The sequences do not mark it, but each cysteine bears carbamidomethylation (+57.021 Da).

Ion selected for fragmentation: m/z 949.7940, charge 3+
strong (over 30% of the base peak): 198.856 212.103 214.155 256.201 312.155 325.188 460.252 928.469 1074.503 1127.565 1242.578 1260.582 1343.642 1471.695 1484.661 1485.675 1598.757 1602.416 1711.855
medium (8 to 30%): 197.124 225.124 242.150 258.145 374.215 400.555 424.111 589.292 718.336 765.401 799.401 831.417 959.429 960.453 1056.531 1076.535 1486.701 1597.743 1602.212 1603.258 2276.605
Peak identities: a2 = 214.155, b2-17 = 225.124, b2 = 242.150, y2-17 = 258.145, internal-PNI = 325.188, y4 = 460.252, y5 = 589.292, y6 = 718.336, y7 = 831.417, y8 = 960.453, b18-18(2+) = 1056.531, y9 = 1074.503, y10-18 = 1242.578, y10 = 1260.582, y12 = 1484.661, y12 isotope = 1485.675, y13 = 1597.743, y13 isotope = 1598.757
Rank 1: QLDNNNNPNIIISHWNELEEGQQK (prob. 0.90)
Modified residues: none
Formula: C121H187N37O43
Precursor mass error: +0.6 ppm
Share of listed intensity explained: 49%
Bonds covered: 10 of 23
Order taken from the database: Q1-L2, D3-I11, S13-H14, G21-K24
Probable second peptide in the scan: VTEVQTDAQYMFLAQR (2+, m/z 950.47): y3 = 374.215, y6 = 765.401, y7 = 928.469, y9 = 1127.565, y11 = 1343.642, y12 = 1471.695

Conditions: Taxonomy: Schistosoma mansoni. Recorded for this sample: material: esophageal fragment; time: adult, 45 days after mouse infection. The digest was prepared with trypsin.